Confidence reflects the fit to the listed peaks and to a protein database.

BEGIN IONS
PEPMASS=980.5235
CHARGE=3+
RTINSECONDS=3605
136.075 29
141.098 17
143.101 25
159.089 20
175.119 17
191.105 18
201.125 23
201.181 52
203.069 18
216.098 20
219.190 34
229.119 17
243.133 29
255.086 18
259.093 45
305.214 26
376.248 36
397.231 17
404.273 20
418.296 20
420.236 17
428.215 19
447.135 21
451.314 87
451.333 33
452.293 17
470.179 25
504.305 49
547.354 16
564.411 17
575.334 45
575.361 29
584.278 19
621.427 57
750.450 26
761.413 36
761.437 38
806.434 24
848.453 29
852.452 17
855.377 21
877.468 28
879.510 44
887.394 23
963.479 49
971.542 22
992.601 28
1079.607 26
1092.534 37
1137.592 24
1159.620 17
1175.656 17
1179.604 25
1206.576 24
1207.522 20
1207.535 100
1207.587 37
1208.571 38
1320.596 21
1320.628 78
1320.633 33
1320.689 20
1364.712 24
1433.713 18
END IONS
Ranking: {"[+304.2054]-AQAWSDEDLLEALNSLEEGLK[+304.2054]": "99%"}
Elemental formula: C115[13C]14H207N31[15N]2O44
Calculated monoisotopic mass: 2938.5385 Da
Matched intensity: 40%
Bond coverage: 15 of 20
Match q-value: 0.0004
Measured neutral mass: 2938.549 Da
Order not fixed by the main ion series: A3-W4, E11-N14
Marked peaks:
451.314 → y1 +K[+304.2054]
564.411 → y2 +L
621.427 → y3 +G
879.510 → y5 +EE
992.601 → y6 +L
1079.607 → y7 +S
376.248 → b1 +[+304.2054]-A
504.305 → b2 +Q
761.437 → b4 +AW
848.453 → b5 +S
963.479 → b6 +D
1092.534 → b7 +E
1207.535 → b8 +D
1320.633 → b9 +L
1433.713 → b10 +L
1175.656 → y8-18
547.354 → a3
428.215 → int EALN
447.135 → int SDED
159.089 → imm. W
305.214 → intact tag

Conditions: The sample was sourced from Arachis hypogaea. Conditions of this sample: run type: fraction series; material: shell; extract: high-pH reversed-phase peptide fraction; itraq channels: mixed treatment conditions. Peptides were generated by digestion with trypsin. Measured on TripleTOF 5600.